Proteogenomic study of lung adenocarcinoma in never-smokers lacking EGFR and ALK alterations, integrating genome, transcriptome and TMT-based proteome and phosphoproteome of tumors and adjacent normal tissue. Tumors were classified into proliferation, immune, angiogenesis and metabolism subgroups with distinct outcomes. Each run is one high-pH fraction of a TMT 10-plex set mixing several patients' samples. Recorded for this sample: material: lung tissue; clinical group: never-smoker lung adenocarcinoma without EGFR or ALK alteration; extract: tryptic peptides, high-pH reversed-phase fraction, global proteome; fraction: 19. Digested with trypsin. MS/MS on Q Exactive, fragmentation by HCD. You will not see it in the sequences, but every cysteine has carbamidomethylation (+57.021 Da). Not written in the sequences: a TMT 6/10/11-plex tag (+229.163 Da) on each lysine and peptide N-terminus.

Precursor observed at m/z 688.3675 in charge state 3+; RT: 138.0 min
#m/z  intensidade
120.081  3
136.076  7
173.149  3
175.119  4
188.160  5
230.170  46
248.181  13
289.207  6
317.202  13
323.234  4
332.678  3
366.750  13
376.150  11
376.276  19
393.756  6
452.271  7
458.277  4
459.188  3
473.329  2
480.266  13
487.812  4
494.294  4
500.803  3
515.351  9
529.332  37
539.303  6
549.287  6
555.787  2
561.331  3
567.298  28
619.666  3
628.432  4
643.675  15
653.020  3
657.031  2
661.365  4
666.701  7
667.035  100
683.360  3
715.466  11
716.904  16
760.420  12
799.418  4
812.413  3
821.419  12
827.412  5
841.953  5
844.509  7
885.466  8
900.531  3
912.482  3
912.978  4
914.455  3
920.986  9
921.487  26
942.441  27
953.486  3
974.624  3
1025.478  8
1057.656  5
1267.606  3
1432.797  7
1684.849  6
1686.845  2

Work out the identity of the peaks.
136.076 -> Imm-Y; 230.170 -> whole tag; 289.207 -> a1; 317.202 -> b1; 323.234 -> y3++; 366.750 -> y4++; 376.150 -> internal-PYD; 376.276 -> y1; 452.271 -> a2; 480.266 -> b2; 487.812 -> y6++; 515.351 -> y2-NH3; 529.332 -> y7-CH4SO++; 539.303 -> a3; 549.287 -> b3-H2O; 561.331 -> y7++; 567.298 -> b3; 628.432 -> y3-NH3; 667.035 -> precursor-CH4SO+++; 715.466 -> y4-NH3; 799.418 -> a5; 827.412 -> b5; 844.509 -> y5-NH3; 942.441 -> b6; 974.624 -> y6; 1025.478 -> b7-CH4SO; 1057.656 -> y7-CH4SO; 1267.606 -> b9-CH4SO; 1432.797 -> y10-CH4SO

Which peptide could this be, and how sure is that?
{"SYSPYDM(+15.99)LESIRK": 0.99}

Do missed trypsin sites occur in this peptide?
1, located after R12.

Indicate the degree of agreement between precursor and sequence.
Using the theoretical m/z of 688.3676, one obtains an error of -0.2 ppm.

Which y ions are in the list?
y1, y3, y4, y6 and y7.

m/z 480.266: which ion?
m/z 480.266 represents b2, namely the first 2 residues (SY), charge 1+.